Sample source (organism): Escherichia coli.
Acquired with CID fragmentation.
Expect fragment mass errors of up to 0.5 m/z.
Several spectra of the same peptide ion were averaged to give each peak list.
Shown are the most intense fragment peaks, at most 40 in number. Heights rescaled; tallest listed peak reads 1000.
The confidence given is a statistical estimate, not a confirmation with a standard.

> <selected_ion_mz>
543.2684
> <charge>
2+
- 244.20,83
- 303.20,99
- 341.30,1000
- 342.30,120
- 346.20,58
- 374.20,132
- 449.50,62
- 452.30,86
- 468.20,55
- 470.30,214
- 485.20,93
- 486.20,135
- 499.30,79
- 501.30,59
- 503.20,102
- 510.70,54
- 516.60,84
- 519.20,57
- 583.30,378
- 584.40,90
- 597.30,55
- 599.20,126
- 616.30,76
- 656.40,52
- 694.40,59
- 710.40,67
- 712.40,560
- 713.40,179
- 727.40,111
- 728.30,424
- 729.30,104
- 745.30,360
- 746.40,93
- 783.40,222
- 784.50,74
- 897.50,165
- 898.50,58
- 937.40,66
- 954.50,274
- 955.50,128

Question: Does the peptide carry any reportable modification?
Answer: No, none to report.

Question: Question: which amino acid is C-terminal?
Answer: That is lysine (K).

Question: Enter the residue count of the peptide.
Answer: Residues: 10.

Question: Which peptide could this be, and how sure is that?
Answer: MGNAEIEPPK (0.99)

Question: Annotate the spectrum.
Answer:
- 244.20: y2+
- 303.20: b3+
- 341.30: y3+
- 346.20: a4+
- 374.20: b4+
- 449.50: y8++
- 452.30: y4-H2O+
- 470.30: y4+
- 485.20: b5-H2O+
- 486.20: b5-NH3+
- 503.20: b5+
- 583.30: y5+
- 584.40: y5+ isotope
- 599.20: b6-NH3+
- 616.30: b6+
- 694.40: y6-H2O+
- 712.40: y6+
- 713.40: y6+ isotope
- 727.40: b7-H2O+
- 728.30: b7-NH3+
- 729.30: b7-NH3+ isotope
- 745.30: b7+
- 746.40: b7+ isotope
- 783.40: y7+
- 784.50: y7+ isotope
- 897.50: y8+
- 898.50: y8+ isotope
- 937.40: y9-NH3+
- 954.50: y9+
- 955.50: y9+ isotope

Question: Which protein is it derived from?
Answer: Anaerobic ribonucleoside-triphosphate reductase (nrdD, P28903), residues 190 to 199.

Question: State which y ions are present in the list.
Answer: y2, y3, y4, y5, y6, y7, y8 and y9.